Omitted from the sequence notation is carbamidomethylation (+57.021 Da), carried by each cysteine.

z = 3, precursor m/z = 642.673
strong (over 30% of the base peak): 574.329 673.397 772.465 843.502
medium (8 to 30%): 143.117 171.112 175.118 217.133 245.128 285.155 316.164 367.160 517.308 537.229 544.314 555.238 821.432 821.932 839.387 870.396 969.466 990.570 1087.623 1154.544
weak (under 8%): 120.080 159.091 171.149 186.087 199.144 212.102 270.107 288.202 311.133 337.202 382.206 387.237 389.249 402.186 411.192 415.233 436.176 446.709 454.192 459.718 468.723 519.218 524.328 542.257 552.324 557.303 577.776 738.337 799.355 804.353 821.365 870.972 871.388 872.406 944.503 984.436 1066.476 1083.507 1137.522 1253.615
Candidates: {"VANPPGDSTPFAVVGQTLR": 0.99}
Modifications: none; Chemical formula: C85H136N24O27; Calculated monoisotopic mass: 1925.0007 Da; From protein: ABC efflux transporter, FtsX-domain permease protein (NVIE_028560, A0A060HPR4); Protein positions: 162-180; Organism: Nitrososphaera viennensis; Order not fixed by the main ion series: V1-A2, P5-S8
Fragment matches: 175.118 y1, 288.202 y2, 389.249 y3, 517.308 y4, 574.329 y5, 673.397 y6, 337.202 y6(2+), 772.465 y7, 843.502 y8, 990.570 y9, 1087.623 y10, 544.314 y10(2+), 821.432 y16(2+), 171.112 b2, 285.155 b3, 382.206 b4, 738.337 b8, 839.387 b9, 1083.507 b11, 1154.544 b12, 1253.615 b13, 557.303 y5-NH3, 1066.476 b11-NH3, 1137.522 b12-NH3, 143.117 a2, 171.149 int VV-CO, 186.087 int AN, 199.144 int VV, 212.102 int NP, 217.133 int PF-CO, 245.128 int PF, 270.107 int PGD, 316.164 int PFA, 367.160 int PPGD, 415.233 int PFAV, 454.192 int PPGDS, 555.238 int PPGDST, 120.080 immonium F, 821.932 y16(2+)+i

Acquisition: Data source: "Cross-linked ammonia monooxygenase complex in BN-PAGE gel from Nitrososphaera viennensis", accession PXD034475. The sample comes from Nitrososphaera viennensis EN76. The study investigates the subunit composition and structure of the archaeal ammonia monooxygenase (AMO) complex. This dataset holds the in-gel DSSO cross-linking of the AMO band cut from a blue-native PAGE gel of Nitrososphaera viennensis membrane extracts, one sample measured with and without FAIMS at several compensation voltages. Recorded for this sample: strain: EN76; material: membrane protein complex (ammonia monooxygenase band); treatment: DSSO cross-linking; medium: freshwater medium with ammonium chloride and pyruvate, continuous culture; extract: DDM membrane extract, BN-PAGE band 7. Enzyme used for proteolysis: trypsin. MS2 spectra: HCD, acquired on Q Exactive HF.